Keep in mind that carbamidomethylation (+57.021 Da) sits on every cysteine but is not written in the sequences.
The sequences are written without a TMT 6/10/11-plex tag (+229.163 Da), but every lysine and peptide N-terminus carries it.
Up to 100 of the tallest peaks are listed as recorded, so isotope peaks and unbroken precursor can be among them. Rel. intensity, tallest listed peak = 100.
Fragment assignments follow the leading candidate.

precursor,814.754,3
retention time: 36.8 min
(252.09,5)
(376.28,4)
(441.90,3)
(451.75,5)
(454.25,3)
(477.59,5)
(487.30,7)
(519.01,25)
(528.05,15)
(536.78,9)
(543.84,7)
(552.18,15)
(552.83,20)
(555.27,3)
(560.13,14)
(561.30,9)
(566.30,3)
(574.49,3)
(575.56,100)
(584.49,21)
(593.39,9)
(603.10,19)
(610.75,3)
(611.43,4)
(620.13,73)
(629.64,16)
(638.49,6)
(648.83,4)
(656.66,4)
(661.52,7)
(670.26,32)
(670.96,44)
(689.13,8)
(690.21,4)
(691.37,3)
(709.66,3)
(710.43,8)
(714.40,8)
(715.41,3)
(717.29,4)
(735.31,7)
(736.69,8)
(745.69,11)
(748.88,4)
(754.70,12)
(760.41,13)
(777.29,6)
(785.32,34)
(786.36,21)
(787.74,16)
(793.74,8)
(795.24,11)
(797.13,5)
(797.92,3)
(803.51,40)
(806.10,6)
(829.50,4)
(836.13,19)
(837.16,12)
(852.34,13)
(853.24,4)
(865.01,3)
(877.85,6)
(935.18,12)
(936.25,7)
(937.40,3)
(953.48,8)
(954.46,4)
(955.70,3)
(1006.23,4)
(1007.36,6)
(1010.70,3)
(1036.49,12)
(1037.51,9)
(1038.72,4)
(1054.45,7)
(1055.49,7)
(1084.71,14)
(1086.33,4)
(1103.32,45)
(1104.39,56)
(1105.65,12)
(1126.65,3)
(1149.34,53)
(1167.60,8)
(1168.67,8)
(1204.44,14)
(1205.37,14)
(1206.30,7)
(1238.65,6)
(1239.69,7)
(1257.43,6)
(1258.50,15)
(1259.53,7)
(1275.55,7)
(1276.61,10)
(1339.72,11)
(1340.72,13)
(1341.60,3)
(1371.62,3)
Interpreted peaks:
y4	560.13
y5	689.13
y6	836.13
y7	935.18
y8	1006.23
y9	1103.32
y9++	552.18
y10	1204.44
y10++	603.10
y11	1275.55
y15++	829.50
y16++	865.01
b4	714.40
b5	785.32
b7	953.48
b8	1054.45
b9	1167.60
b10	1238.65
b10++	620.13
b11	1339.72
b11++	670.26
b13++	754.70
b14++	803.51
y9-NH3	1086.33
y11-H2O	1257.43
b8-H2O	1036.49
b10-H2O++	610.75
y11-NH3++ or y11-H2O++	629.64
y13-NH3++ or y13-H2O++	736.69
y5 isotope	690.21
b4 isotope	715.41
b5 isotope	786.36
y6 isotope	837.16
y7 isotope	936.25
b7 isotope	954.46
b8-H2O isotope	1037.51
b9 isotope	1168.67
Candidate sequences:
1) IIEEAPATIATPAVFEHM[+15.9949]EQ [99%]
Modified residues: oxidation on M18
Molecular formula: C106[13C]4H173N24[15N]O35S
Theoretical neutral mass: 2441.2351 Da
Source protein: Acetyl-CoA carboxylase 1 (ACACA, Q13085)
Residues: 387-406
Observed mass: 2441.240 Da
Peptide ends: one end was not made by the enzyme
Order not fixed by the main ion series: I1-E4, P6-A7, H17-Q20

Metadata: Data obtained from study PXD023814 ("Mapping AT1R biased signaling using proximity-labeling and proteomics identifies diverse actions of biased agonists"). Taxon: Homo sapiens. The study maps proteins near the angiotensin II type 1 receptor (AT1R) after stimulation with six ligands of different bias (full agonist, partial agonist, G protein-biased and beta-arrestin-biased agonists) at 90 s, 10 min and 60 min, using APEX peroxidase proximity labeling in receptor-overexpressing cells. Biotinylated proteins were enriched and quantified by multiplexed TMT proteomics, with four independent experiments per time point. Experimental condition: material: cells (streptavidin-enriched proximity-labeled proteins); genotype: doxycycline-inducible AT1R-APEX overexpression; extract: biotin-streptavidin enrichment; method: TMT multiplexed labeling, Orbitrap. The peptides come from proteins digested with trypsin. Peptide fragmentation: CID. Fragment m/z values are accurate only to about 0.5.